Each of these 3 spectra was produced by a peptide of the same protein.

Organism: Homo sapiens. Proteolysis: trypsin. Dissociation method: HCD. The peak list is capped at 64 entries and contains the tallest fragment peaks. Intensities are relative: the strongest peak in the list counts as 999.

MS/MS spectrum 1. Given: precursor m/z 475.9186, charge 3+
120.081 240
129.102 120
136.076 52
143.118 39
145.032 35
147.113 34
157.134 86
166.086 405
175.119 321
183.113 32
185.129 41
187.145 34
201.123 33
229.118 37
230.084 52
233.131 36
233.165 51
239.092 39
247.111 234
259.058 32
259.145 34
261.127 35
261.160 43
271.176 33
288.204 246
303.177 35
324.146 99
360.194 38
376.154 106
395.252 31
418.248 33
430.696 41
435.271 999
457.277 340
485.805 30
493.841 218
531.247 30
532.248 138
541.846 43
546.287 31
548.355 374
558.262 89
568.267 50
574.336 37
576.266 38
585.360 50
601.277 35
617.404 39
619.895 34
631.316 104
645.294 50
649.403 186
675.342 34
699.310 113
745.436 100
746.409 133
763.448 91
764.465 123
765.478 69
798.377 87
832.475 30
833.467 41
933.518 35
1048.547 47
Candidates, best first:
  VM[Oxidation]LDTSNTLFLR [99%]
Peak annotations:
m/z 120.081: imm(F)
m/z 175.119: y1
m/z 183.113: b2-64
m/z 201.123: int LD-28
m/z 229.118: int LD
m/z 233.131: int M[Oxidation]L-28
m/z 233.165: int LF-28
m/z 247.111: b2
m/z 261.127: int M[Oxidation]L
m/z 261.160: int LF
m/z 271.176: y2-17
m/z 288.204: y2
m/z 360.194: b3
m/z 376.154: int M[Oxidation]LD
m/z 418.248: y3-17
m/z 435.271: y3
m/z 548.355: y4
m/z 558.262: b5-18
m/z 576.266: b5
m/z 645.294: b6-18
m/z 649.403: y5
m/z 745.436: y6-18
m/z 763.448: y6
m/z 832.475: y7-18
m/z 933.518: y8-18
m/z 1048.547: y9-18

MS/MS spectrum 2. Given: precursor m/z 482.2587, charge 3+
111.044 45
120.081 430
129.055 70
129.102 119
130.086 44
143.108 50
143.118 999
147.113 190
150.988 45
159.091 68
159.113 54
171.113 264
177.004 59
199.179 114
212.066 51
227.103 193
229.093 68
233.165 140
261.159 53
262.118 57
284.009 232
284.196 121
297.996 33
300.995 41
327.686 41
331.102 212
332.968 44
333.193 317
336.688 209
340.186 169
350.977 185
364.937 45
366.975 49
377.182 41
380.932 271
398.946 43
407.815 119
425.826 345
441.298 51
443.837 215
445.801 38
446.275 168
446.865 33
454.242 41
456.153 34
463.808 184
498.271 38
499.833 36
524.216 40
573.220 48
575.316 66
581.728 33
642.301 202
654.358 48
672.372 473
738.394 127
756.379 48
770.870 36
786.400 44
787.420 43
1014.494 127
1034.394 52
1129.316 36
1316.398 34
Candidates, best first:
  GIIFNNNPELWK [99%]
Peak annotations:
m/z 120.081: imm(F)
m/z 129.102: y1-18
m/z 130.086: y1-17
m/z 143.118: a2
m/z 147.113: y1
m/z 159.091: imm(W)
m/z 171.113: b2
m/z 227.103: int PE
m/z 229.093: int NN
m/z 233.165: int IF-28
m/z 261.159: int IF
m/z 262.118: int FN
m/z 284.196: b3
m/z 327.686: y5-18^2
m/z 333.193: y2
m/z 336.688: y5^2
m/z 340.186: int PEL
m/z 446.275: y3
m/z 575.316: y4
m/z 654.358: y5-18
m/z 672.372: y5
m/z 1014.494: y8

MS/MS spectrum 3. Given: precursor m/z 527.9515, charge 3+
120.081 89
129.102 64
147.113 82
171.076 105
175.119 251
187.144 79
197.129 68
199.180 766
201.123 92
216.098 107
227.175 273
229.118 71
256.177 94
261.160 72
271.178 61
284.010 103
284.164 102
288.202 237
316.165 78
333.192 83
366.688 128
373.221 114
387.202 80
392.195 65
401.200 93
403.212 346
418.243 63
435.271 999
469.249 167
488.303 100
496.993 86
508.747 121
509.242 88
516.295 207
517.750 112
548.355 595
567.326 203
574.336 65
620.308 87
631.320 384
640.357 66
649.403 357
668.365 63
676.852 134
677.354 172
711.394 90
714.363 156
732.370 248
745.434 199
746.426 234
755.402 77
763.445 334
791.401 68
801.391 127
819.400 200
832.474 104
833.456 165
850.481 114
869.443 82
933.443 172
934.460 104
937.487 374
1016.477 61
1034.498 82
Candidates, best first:
  RVM[Oxidation]LDTSNTLFLR [99%]
Peak annotations:
m/z 120.081: b2-17^2
m/z 175.119: y1
m/z 201.123: int LD-28
m/z 216.098: int NT
m/z 229.118: int LD
m/z 256.177: b2
m/z 261.160: int LF
m/z 271.178: y2-17
m/z 288.202: y2
m/z 316.165: b5^2
m/z 366.688: b6^2
m/z 373.221: y6-18^2
m/z 401.200: b7-18^2
m/z 403.212: b3
m/z 418.243: y3-17
m/z 435.271: y3
m/z 488.303: a4
m/z 508.747: b9-18^2
m/z 516.295: b4
m/z 517.750: b9^2
m/z 548.355: y4
m/z 567.326: b5-64
m/z 631.320: b5
m/z 649.403: y5
m/z 714.363: b6-18
m/z 732.370: b6
m/z 745.434: y6-18
m/z 746.426: y6-17
m/z 755.402: b7-64
m/z 763.445: y6
m/z 801.391: b7-18
m/z 819.400: b7
m/z 832.474: y7-18
m/z 833.456: y7-17
m/z 850.481: y7
m/z 869.443: b8-64
m/z 933.443: b8
m/z 1016.477: b9-18
m/z 1034.498: b9

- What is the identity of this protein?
  Aromatase (CYP19A1, P11511).

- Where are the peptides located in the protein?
  GIIFNNNPELWK (131-142), RVMLDTSNTLFLR (193-205), VMLDTSNTLFLR (194-205).

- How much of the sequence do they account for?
  25 of 503 residues, which is 5%.